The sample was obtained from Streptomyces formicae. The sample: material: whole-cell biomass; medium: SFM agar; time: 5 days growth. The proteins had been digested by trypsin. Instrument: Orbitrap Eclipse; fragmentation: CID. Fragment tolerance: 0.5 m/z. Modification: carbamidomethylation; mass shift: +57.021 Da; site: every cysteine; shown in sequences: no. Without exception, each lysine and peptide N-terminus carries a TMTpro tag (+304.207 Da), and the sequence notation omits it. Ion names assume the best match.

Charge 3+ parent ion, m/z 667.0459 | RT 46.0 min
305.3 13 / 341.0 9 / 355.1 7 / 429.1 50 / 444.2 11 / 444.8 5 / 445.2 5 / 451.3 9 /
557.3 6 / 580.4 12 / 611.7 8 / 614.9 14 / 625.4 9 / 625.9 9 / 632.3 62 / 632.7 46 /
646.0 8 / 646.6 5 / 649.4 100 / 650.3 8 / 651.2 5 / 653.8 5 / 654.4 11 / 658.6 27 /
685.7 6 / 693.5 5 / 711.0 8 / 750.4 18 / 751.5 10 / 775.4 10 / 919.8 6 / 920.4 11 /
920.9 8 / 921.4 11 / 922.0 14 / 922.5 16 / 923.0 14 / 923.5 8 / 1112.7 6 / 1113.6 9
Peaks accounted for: y4 (750.4) | y2 (580.4) | y5(2+) or y9(3+) (444.2) | b11(2+) (775.4) | y4 iso1 (751.5) | y1 (451.3) | b8(2+) (625.4) | y7-NH3 (1113.6) | b7 (1112.7) | y3 (693.5) | b9(2+) (653.8)
Potential peptides:
- HQVTVQDHGLEK - 90%
Molecular formula: C75[13C]14H145N21[15N]4O26; Share of listed intensity explained: 17%; Backbone bonds with an ion: 5 of 11; Protein match: Glutamate synthase [NADPH] large chain (KY5_2001c, A0A291Q5M9); Species: Streptomyces formicae; Precursor neutral mass: 1998.116 Da